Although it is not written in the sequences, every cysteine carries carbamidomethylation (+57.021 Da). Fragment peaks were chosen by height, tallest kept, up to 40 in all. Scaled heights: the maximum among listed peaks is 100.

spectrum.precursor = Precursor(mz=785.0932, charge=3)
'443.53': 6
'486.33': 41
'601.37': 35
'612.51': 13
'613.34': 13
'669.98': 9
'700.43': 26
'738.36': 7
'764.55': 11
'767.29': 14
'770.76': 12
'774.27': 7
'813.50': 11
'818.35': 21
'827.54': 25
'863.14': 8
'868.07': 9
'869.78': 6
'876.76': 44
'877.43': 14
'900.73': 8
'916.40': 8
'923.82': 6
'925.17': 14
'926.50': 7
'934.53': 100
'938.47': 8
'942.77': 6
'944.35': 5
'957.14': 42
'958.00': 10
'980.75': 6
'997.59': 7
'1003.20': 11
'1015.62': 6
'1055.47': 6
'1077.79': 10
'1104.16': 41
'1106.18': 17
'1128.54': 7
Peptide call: LADKCPSAVLAVLDSLVDPIEK
Reliability: 90%
Modified residues: only the fixed ones
Calculated mass: 2352.2610 Da
Backbone bonds with an ion: 9 of 21
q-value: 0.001
From protein: Cullin-associated NEDD8-dissociated protein 1 (Os02g0167700, B9F386)
Protein positions: 1130-1151
Protein's organism: Oryza sativa
Stretches of unproven order: L1-L10, A11-V12, P19-E21
Ion assignments:
486.33  y4
601.37  y5
613.34  b12(2+)
669.98  b13(2+)
700.43  y6
770.76  b15(2+)
813.50  y7
827.54  b16(2+)
868.07  b17-H2O(2+)
876.76  b17(2+)
900.73  y8
934.53  b18(2+)
997.59  y9-H2O
1015.62  y9
1055.47  b10
1104.16  b21(2+)
1128.54  y10

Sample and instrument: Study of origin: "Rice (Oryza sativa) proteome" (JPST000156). The specimen is from Oryza sativa. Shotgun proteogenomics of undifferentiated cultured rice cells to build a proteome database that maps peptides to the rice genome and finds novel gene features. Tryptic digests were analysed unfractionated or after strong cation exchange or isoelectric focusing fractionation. Sample conditions: material: undifferentiated cultured cells; extract: tryptic digest. Digested with trypsin. Tandem mass spectra were obtained on LTQ Orbitrap. MS2 resolution: low (0.5 m/z tolerance).